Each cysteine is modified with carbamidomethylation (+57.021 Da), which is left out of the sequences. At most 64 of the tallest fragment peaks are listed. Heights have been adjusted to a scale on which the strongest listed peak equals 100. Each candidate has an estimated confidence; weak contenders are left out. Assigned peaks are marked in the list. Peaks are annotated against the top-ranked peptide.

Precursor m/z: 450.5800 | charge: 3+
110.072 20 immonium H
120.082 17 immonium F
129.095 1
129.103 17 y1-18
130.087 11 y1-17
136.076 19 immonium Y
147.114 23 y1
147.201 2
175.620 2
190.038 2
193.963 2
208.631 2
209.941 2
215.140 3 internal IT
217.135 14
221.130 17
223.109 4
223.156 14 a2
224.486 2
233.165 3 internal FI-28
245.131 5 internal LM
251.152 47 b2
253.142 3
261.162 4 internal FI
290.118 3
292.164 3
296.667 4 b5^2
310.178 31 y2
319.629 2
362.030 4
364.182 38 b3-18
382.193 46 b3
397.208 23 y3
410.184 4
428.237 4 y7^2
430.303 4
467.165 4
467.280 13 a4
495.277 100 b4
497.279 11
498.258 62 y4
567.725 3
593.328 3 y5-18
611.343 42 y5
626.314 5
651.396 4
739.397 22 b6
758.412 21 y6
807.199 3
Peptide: HLMLPFITSYK (90%)
Formula: C65H100N14O15S
Share of listed intensity explained: 85%
Cleavages seen: 9 of 10
Organism: Homo sapiens
Stretches of unproven order: H1-L2

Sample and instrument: The specimen is from Homo sapiens. Fragmentation was done with HCD.